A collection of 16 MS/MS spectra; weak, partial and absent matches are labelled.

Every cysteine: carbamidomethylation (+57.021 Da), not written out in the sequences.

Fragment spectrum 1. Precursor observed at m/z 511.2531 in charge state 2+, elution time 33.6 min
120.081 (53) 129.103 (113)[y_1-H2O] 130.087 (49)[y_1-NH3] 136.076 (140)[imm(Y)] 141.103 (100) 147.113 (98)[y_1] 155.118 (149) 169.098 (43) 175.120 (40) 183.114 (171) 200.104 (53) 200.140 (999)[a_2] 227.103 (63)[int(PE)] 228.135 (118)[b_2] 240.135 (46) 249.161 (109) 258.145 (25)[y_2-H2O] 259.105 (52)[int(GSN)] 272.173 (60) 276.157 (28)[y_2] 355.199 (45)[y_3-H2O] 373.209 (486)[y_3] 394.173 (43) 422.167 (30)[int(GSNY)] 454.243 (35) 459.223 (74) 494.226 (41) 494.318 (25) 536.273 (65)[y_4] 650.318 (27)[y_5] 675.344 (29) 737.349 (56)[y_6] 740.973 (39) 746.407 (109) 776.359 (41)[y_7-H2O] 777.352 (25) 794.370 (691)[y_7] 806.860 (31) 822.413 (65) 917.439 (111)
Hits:
  NIGSNYPEK | 99%
From protein: E3 ubiquitin-protein ligase RBBP6 (RBBP6, Q7Z6E9)

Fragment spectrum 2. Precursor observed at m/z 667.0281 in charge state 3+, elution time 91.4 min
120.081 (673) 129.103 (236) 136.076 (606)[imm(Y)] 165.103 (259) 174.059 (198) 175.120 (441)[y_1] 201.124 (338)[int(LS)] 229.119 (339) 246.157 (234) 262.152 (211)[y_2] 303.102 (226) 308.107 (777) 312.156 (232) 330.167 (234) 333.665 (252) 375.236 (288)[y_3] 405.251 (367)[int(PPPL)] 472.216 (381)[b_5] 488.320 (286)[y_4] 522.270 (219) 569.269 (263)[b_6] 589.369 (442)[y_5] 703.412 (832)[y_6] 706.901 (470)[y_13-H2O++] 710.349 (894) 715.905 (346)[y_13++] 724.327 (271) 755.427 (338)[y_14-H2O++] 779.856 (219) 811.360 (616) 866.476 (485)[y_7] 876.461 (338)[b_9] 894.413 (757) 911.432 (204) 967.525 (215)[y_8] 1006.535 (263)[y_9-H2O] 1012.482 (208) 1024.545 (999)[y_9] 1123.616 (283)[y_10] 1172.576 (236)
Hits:
  ATGNQPPPLVGTYNTLLSR | 99%
From protein: Discoidin, CUB and LCCL domain-containing protein 2 (DCBLD2, Q96PD2)

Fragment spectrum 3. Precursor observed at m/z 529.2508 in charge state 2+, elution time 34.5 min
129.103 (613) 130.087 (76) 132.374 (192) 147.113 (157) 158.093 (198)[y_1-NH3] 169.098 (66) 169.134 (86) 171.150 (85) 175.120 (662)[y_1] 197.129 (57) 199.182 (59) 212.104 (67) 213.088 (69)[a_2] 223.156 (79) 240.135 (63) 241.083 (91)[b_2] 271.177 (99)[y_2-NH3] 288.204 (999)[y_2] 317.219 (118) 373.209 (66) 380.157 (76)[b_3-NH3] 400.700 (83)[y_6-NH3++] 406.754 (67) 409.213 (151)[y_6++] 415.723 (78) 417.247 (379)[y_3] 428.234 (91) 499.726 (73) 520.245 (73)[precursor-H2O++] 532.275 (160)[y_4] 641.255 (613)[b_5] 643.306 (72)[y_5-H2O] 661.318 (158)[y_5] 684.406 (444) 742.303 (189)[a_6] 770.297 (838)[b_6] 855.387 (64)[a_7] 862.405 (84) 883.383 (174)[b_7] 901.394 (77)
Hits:
  [Gln->pyro-Glu]-QEREDELR | 99%
From protein: CLK4-associating serine/arginine rich protein (CLASRP, Q8N2M8)

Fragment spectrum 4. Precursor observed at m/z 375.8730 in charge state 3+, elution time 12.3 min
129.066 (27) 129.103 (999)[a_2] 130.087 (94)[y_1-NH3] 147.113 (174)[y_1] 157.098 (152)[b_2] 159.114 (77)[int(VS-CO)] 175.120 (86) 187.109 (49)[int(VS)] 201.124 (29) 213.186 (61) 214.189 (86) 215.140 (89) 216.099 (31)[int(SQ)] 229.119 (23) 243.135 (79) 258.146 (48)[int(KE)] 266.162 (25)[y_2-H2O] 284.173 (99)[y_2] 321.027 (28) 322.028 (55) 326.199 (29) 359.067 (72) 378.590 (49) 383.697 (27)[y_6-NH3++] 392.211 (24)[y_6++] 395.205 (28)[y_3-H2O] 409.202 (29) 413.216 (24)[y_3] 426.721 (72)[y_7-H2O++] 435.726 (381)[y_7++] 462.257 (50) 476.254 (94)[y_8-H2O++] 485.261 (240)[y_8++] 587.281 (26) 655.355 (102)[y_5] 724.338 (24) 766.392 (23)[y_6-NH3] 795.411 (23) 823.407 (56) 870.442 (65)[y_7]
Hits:
  GVVSQNKEHK | 99%
From protein: Elongin-A (ELOA, Q14241)

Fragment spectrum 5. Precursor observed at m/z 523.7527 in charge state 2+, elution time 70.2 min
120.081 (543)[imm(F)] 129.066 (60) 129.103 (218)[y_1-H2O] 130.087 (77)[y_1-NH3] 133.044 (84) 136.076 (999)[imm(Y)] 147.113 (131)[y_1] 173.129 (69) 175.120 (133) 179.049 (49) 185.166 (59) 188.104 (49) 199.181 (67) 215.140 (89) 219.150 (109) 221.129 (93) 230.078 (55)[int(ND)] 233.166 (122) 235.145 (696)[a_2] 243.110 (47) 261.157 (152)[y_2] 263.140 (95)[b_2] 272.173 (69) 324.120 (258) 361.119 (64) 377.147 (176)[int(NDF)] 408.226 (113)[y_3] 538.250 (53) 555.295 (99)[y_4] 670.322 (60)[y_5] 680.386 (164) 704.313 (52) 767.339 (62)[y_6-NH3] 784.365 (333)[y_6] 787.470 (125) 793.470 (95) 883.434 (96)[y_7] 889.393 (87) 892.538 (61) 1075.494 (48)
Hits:
  YVNDFFNK | 99%
From protein: Hepatocyte growth factor receptor (MET, P08581)

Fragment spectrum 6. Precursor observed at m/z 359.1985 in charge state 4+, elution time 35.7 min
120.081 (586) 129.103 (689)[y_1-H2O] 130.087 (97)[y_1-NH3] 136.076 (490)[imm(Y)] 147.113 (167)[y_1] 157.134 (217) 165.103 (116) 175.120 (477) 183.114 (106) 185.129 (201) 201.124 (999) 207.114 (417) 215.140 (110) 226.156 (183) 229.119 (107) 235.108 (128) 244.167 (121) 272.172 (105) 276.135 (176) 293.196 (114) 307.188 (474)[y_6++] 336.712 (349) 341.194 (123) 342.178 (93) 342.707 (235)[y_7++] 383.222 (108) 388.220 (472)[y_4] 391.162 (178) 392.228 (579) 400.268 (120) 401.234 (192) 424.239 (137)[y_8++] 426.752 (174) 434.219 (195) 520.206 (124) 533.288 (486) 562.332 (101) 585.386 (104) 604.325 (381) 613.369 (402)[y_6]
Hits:
  ETKDLYAPKPSGK | 90%
From protein: Protocadherin-1 (PCDH1, Q08174)

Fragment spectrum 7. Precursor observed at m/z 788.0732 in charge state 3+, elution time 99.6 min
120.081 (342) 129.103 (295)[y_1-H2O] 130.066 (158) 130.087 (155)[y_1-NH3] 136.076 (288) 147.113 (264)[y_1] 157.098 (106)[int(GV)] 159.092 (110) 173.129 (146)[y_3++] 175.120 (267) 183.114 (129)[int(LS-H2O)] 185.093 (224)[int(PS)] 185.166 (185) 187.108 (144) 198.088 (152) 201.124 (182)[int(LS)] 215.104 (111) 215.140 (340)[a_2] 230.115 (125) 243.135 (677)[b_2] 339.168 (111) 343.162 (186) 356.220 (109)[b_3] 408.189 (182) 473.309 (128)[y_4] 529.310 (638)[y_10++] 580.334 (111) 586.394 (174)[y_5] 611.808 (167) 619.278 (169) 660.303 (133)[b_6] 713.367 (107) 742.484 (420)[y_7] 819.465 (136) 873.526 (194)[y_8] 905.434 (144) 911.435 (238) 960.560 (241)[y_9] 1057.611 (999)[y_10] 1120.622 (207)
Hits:
  IELCSGLSEGGTTPSMGVLQVVK | 99%
From protein: Copper homeostasis protein cutC homolog (CUTC, Q9NTM9)

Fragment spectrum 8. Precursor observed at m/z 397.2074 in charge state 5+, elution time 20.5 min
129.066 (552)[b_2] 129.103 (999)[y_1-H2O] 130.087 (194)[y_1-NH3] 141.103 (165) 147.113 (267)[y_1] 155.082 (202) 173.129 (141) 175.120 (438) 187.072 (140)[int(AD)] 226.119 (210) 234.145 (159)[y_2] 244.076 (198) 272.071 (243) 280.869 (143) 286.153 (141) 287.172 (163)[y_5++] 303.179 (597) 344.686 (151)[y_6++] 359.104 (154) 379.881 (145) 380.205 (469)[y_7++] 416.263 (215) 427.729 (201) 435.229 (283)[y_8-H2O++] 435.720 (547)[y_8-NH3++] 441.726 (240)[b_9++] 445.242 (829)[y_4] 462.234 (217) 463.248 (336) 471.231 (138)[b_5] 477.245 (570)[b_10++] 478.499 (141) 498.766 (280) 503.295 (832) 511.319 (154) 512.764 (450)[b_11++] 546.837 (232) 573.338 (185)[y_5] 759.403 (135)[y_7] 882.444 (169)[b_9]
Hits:
  AGADRPKGEAAAQADKPNSK | 99%
From protein: Inhibitor of growth protein 1 (ING1, Q9UK53)

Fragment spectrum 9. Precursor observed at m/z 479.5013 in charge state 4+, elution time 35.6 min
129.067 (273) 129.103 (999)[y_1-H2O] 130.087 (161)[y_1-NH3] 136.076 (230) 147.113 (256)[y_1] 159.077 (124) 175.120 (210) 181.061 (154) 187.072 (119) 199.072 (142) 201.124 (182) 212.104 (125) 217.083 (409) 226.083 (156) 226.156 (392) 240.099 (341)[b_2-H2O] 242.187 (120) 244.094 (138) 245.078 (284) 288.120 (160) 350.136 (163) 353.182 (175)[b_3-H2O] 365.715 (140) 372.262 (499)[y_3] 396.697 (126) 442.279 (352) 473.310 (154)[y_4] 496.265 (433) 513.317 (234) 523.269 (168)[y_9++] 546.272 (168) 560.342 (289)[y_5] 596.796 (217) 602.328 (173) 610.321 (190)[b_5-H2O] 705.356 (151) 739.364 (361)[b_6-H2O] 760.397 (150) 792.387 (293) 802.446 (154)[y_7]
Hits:
  EQLKEELNENQSTPKK | 90%
From protein: Serine/threonine-protein kinase TAO1 (TAOK1, Q7L7X3)

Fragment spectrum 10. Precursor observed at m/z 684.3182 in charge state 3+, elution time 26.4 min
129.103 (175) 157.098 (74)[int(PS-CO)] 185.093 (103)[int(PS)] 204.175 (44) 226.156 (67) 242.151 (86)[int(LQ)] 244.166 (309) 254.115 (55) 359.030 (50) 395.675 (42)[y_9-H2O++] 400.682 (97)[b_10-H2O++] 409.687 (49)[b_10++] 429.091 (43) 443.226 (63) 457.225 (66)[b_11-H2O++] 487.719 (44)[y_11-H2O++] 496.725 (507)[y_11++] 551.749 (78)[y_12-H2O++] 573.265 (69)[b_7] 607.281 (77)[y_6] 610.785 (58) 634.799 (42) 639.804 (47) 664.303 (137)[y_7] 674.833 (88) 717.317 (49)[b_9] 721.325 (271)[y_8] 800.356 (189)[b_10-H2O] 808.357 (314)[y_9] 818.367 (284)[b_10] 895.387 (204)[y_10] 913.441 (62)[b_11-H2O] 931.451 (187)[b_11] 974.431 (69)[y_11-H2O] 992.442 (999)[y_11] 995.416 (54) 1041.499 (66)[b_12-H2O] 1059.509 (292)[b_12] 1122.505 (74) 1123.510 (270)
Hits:
  KDGSGGASGTLQPSSGGGSSNSR | 90%
From protein: Cyclin-dependent kinase 12 (CDK12, Q9NYV4)

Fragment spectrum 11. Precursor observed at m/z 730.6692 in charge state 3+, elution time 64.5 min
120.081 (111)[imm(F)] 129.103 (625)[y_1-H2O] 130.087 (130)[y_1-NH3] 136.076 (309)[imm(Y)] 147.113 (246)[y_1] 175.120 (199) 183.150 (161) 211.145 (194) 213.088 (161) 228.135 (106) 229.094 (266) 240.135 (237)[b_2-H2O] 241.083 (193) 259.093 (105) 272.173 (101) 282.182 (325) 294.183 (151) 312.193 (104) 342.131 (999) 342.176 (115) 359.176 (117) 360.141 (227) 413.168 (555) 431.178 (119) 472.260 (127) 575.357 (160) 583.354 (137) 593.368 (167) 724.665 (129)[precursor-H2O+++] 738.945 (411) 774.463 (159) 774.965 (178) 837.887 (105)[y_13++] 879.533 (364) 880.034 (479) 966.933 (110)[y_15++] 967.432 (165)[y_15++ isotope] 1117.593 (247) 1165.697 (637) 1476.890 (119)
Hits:
  EKEETEGETEYKFEWQK | 60%

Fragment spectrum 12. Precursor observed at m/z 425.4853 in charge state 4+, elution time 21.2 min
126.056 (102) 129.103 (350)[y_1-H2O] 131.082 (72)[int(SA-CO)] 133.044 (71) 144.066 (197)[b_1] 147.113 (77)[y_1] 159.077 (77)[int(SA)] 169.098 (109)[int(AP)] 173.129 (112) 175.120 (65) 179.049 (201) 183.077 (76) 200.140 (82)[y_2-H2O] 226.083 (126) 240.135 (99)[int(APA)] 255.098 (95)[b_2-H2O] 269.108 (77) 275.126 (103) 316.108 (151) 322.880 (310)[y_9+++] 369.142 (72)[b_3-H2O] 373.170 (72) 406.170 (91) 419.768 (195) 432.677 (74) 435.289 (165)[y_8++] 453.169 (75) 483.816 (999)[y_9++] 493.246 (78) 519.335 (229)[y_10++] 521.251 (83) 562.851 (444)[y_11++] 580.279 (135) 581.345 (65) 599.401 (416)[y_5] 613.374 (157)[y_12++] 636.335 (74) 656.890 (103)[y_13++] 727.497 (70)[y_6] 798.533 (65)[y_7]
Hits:
  [Acetyl]-TENSTSAPAAKPKRAK | 99%
From protein: Histone H1.0 (H1-0, P07305)

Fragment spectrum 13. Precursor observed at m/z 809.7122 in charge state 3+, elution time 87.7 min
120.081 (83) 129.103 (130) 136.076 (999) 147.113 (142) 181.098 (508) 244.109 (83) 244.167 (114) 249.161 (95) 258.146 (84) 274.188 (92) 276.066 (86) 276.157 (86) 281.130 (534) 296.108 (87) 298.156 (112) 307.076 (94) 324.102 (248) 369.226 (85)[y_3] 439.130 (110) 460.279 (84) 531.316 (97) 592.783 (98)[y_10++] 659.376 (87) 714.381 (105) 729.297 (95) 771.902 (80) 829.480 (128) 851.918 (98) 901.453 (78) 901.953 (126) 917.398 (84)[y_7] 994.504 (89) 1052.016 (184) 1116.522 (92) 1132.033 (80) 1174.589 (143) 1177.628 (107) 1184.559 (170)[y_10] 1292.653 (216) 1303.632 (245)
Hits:
  QNPSDVM[Oxidation]VAVGEPAVMECQPPR | 60%

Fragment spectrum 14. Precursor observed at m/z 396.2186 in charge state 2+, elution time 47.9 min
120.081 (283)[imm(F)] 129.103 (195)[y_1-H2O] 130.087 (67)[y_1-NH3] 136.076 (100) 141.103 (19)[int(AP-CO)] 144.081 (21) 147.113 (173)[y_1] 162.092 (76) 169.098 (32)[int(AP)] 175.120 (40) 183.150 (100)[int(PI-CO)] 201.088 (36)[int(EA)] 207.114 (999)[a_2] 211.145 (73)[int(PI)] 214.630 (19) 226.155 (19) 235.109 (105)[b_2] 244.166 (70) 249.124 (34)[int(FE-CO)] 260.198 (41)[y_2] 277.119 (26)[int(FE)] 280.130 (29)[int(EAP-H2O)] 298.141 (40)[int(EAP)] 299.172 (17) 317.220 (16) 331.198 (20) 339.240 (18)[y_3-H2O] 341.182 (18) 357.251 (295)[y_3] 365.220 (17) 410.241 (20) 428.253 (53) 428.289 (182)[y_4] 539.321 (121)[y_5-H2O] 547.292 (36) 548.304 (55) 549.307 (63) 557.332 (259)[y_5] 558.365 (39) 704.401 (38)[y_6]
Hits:
  SFEAPIK | 99%
From protein: Signal peptide peptidase (HM13, Q8TCT9)

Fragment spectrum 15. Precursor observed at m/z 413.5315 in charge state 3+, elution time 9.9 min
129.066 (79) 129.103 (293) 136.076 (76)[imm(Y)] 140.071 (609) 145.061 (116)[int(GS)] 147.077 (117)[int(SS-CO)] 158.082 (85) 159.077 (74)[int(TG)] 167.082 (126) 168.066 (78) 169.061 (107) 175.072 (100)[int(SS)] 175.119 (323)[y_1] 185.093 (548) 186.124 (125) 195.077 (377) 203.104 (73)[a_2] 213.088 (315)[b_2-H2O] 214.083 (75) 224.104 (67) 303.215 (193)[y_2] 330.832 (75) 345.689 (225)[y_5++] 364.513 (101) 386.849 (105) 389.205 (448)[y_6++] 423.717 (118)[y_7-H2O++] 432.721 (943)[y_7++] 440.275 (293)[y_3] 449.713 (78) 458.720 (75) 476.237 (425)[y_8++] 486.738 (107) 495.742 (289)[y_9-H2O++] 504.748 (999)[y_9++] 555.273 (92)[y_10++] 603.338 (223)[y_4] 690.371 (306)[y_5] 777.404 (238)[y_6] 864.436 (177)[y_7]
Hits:
  ETGSSSSYHKR | 99%
From protein: NK-tumor recognition protein (NKTR, P30414)

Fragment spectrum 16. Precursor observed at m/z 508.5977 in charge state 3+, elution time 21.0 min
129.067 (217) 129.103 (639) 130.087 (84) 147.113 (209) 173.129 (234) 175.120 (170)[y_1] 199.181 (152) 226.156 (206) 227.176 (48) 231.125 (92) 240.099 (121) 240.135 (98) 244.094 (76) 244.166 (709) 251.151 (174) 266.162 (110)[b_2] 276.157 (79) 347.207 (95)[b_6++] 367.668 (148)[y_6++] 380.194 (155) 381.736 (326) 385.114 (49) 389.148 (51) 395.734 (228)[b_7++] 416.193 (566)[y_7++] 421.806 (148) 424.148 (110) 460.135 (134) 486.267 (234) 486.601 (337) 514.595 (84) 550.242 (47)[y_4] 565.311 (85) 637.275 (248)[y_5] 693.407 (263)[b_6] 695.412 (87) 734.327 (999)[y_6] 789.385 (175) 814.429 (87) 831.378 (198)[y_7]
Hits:
  KHKGELPPSSCQR | 99%
From protein: G patch domain-containing protein 8 (GPATCH8, Q9UKJ3)

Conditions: The sample originates from Homo sapiens. Recorded for this sample: strain: A375 melanoma cell line; material: cells; extract: streptavidin enrichment of biotinylated proteins. The digestion used trypsin. Acquisition details: instrument Q Exactive, fragmentation HCD.